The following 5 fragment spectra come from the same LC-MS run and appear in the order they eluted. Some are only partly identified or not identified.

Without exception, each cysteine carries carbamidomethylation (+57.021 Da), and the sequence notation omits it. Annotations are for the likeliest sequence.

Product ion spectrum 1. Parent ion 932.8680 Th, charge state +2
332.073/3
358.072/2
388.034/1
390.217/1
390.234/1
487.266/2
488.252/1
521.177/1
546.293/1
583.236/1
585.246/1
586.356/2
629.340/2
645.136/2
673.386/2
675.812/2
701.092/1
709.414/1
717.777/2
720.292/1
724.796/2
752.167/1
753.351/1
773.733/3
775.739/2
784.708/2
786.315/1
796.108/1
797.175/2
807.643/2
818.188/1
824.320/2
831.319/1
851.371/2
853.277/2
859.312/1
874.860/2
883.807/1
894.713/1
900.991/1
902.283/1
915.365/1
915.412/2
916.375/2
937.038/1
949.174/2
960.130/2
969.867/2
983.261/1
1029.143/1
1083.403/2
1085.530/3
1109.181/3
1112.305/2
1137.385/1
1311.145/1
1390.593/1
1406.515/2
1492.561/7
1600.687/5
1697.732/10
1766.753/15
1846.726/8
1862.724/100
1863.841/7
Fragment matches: 390.234: y4; 586.356: y6 +PV; 753.351: y7 +S[Phospho]; 1600.687: y15; 1697.732: y16 +P; 717.777: b14-H3PO4²⁺
Ranking:
1) S[Phospho]PGRGDCSTNS[Phospho]PVGVSK - 55%
2) S[Phospho]PGRGDCS[Phospho]TNSPVGVSK - 25%
3) S[Phospho]PGRGDCST[Phospho]NSPVGVSK - 15%
Protein match: Histone-lysine N-methyltransferase, H3 lysine-36 specific (NSD1, Q96L73)

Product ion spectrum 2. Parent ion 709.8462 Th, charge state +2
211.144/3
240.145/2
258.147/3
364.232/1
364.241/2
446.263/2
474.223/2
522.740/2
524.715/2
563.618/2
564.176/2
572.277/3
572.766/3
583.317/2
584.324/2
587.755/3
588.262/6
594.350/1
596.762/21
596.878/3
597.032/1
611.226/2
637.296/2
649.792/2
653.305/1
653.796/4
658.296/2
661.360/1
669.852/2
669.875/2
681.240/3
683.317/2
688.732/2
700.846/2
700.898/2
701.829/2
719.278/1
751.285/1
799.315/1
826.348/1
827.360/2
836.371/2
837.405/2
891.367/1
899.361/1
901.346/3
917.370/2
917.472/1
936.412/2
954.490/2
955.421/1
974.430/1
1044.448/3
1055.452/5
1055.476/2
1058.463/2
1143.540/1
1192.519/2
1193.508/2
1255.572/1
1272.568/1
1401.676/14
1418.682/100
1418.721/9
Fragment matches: 446.263: y4; 583.317: y5 +H; 826.348: y6 +Y[Phospho]; 1055.452: y8 +TQ; 1192.519: y9 +H; 596.762: y9²⁺; 653.305: y10²⁺ +L; 364.232: b3 +LLH; 836.371: b6 +TQY[Phospho]; 1044.448: b8 +HA; 522.740: b8²⁺; 1143.540: b9 +V; 572.277: b9²⁺; 1272.568: b10 +E; 258.147: y2-H2O; 936.412: y7-H2O; 587.755: y9-H2O²⁺; 955.421: b7-H2O; 1255.572: b10-NH3; 700.846: p-H2O²⁺; 1418.682: p
Ranking:
1) LLHTQY[Phospho]HAVEK - 99%
Modified residues: phosphorylation on Y6 | Chemical formula: C61H96N17O20P | Theoretical neutral mass: 1417.6755 Da | Error: +1.6 ppm | Share of listed intensity explained: 60% | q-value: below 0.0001 | Protein match: Cytosolic iron-sulfur assembly component 3 (CIAO3, Q9H6Q4) | Order not fixed by the main ion series: T4-Q5

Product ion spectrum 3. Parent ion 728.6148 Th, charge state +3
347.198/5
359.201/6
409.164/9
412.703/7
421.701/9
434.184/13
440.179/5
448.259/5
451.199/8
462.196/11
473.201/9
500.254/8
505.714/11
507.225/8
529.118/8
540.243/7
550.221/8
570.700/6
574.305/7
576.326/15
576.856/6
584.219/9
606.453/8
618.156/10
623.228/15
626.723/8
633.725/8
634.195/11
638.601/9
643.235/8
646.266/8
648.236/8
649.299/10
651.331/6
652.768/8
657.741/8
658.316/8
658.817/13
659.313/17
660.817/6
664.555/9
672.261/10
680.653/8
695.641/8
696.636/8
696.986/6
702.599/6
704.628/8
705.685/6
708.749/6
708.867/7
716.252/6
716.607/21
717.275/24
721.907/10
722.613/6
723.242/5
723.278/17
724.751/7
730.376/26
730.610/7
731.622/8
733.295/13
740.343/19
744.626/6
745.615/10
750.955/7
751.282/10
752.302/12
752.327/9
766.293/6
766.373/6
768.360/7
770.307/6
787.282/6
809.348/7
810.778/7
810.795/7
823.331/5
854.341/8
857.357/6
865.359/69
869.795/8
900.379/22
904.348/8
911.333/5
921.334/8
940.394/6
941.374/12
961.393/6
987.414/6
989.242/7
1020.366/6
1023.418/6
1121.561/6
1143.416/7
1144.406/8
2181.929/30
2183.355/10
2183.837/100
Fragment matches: 347.198: y3 +AEK; 740.343: y6 +YET; 900.379: y7 +C; 1143.416: y8 +Y[Phospho]; 359.201: b3 +TTR; 752.302: b6 +T[Phospho]PD; 940.394: b8 +TS; 657.741: y10-NH3²⁺; 421.701: b8-H3PO4²⁺; 1023.418: b9-H2O; 633.725: b10-H2O²⁺; 722.613: p-H2O³⁺; 2183.837: p
Ranking:
1) TTRT[Phospho]PDTSTY[Phospho]CYETAEK - 65%
2) T[Phospho]TRTPDTSTY[Phospho]CYETAEK - 5%
3) none of these - 30%

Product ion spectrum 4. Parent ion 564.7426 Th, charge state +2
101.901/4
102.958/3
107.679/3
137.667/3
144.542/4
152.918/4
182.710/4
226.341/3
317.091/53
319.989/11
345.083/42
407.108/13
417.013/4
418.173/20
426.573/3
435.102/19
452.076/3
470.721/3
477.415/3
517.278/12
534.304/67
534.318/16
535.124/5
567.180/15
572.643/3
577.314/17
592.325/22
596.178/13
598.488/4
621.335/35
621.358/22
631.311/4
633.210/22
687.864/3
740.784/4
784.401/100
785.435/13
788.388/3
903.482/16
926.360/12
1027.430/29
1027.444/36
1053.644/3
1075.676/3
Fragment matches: 534.304: y4; 621.335: y5 +S; 784.401: y6 +Y; 1027.430: y7 +Y[Phospho]; 345.083: b2 +TY[Phospho]; 517.278: y4-NH3; 317.091: a2
Ranking:
1) TY[Phospho]YSPVYR - 99%
Modified residues: phosphorylation on Y2 | Chemical formula: C50H70N11O17P | Theoretical neutral mass: 1127.4689 Da | Error: +1.6 ppm | Share of listed intensity explained: 50% | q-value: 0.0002 | Protein match: Plakophilin-4 (PKP4, Q99569) | Order not fixed by the main ion series: P5-R8

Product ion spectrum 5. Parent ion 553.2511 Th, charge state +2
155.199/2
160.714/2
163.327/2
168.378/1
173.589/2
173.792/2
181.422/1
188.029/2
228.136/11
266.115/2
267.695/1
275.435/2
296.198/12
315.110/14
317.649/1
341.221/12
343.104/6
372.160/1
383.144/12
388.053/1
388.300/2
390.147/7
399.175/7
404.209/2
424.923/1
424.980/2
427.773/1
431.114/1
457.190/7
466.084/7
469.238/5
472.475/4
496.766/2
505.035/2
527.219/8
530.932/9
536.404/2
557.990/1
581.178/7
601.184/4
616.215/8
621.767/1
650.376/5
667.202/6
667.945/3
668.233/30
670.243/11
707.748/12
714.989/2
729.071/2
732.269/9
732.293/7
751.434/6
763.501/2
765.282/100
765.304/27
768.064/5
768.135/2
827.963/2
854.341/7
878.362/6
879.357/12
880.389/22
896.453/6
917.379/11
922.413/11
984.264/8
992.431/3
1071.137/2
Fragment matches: 390.147: y2 +Y[Phospho]K; 668.233: y4 +DY; 765.282: y5 +P; 383.144: y5²⁺; 878.362: y6 +L; 992.431: y7 +N; 228.136: b2 +LN; 341.221: b3 +L
Ranking:
1) LNLPDYY[Phospho]K - 85%
2) LNLPDY[Phospho]YK - 15%
Modified residues: phosphorylation on Y7 | Chemical formula: C49H73N10O17P | Theoretical neutral mass: 1104.4893 Da | Error: -1.5 ppm | Share of listed intensity explained: 36% | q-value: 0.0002 | Protein match: Bromodomain-containing protein 4 (BRD4, O60885) | Order not fixed by the main ion series: D5-Y6, Y7-K8

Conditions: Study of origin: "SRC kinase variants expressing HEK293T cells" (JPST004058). Sample organism: Homo sapiens. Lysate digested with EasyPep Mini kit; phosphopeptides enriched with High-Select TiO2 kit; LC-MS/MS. Recorded for this sample: strain: HEK293T; material: cell lysate; extract: TiO2 phosphopeptide enrichment. Protease for the digest: trypsin.